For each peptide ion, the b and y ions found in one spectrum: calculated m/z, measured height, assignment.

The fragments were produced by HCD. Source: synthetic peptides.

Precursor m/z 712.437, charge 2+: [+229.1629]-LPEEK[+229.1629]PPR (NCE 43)
175.119 / 21 y1
272.172 / 6 y2
343.254 / 100 b1
363.745 / 7 y4++
369.224 / 52 y3
428.266 / 2 y5++
440.307 / 2 b2
528.329 / 7 b5++
541.314 / 18 y7++
569.350 / 11 b3
576.855 / 2 b6++
698.392 / 11 b4
726.482 / 34 y4
855.525 / 16 y5
984.568 / 4 y6
1055.650 / 2 b5
1081.620 / 63 y7

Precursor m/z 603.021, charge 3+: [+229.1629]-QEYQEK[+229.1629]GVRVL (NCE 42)
132.102 / 9 y1
231.170 / 20 y2
358.229 / 68 b1
387.271 / 14 y3
450.813 / 32 y6++
486.340 / 9 y4
487.271 / 100 b2
515.335 / 5 y7++
543.361 / 25 y5
579.364 / 7 y8++
632.851 / 32 b6++
650.335 / 41 b3
660.896 / 25 y9++
661.361 / 55 b7++
710.895 / 32 b8++
725.417 / 25 y10++
778.393 / 23 b4
900.619 / 5 y6
907.436 / 20 b5
1029.662 / 5 y7
1157.720 / 5 y8
1320.784 / 2 y9
1420.784 / 5 b8
1449.826 / 5 y10

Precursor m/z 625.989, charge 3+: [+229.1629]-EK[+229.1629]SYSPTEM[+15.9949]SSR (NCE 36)
175.119 / 45 y1
262.151 / 14 y2
349.183 / 14 y3
358.739 / 22 b2++
359.213 / 14 b1
402.255 / 27 b3++
412.184 / 4 y7++
483.787 / 66 b4++
496.218 / 10 y4
527.303 / 100 b5++
690.874 / 94 b8++
759.377 / 52 y11++
764.392 / 9 b9++
807.908 / 10 b10++
823.361 / 18 y7
851.424 / 17 b11++
910.393 / 10 y8
966.566 / 8 b4
1053.598 / 16 b5
1073.457 / 4 y9
1160.489 / 4 y10